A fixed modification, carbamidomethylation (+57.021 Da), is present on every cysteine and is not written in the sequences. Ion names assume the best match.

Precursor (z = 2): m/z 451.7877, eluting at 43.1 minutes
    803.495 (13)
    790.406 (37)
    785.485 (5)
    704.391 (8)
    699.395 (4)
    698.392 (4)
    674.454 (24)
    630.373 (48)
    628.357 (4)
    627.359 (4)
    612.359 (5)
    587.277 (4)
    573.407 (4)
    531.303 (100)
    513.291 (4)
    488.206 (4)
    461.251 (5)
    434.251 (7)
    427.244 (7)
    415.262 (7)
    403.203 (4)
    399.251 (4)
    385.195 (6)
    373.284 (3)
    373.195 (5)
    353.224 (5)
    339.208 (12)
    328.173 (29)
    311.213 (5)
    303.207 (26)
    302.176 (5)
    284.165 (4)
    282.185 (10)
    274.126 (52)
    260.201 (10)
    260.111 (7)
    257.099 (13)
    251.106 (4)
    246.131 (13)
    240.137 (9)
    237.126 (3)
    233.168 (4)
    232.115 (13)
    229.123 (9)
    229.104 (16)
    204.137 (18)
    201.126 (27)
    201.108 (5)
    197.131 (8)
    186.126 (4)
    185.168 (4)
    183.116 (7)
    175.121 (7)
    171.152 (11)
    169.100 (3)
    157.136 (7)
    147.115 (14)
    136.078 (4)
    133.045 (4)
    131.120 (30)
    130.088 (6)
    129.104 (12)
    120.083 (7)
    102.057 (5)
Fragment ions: 102.057 immonium E; 129.104 y1-H2O; 130.088 y1-NH3; 147.115 y1; 201.126 a2; 229.123 b2; 260.201 y2; 302.176 a3; 373.284 y3; 573.407 y5; 674.454 y6; 785.485 y7-H2O; 803.495 y7
Best hit: VETSLLIK, probability 99%
Modified residues: none; Formula: C41H75N9O13; Intensity explained: 18%; Protein: Magnesium-transporting ATPase (CKN69_02960, A0A7Z8CZQ0); Protein's organism: Carnobacterium divergens; Stretches of unproven order: S4-L5
Probable second peptide in the scan: ICVPMVGK, charge 2, m/z 452.25; its peaks: 204.137 y2; 274.126 b2; 303.207 y3; 373.195 b3; 434.251 y4; 531.303 y5; 630.373 y6; 790.406 y7

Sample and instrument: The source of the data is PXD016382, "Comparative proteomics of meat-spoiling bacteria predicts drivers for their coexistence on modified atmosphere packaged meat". Experimental condition: material: bacterial cells; medium: meat simulation medium; time: exponential growth phase. Cleavage enzyme: trypsin. MS2 spectra: HCD, acquired on Q Exactive HF-X.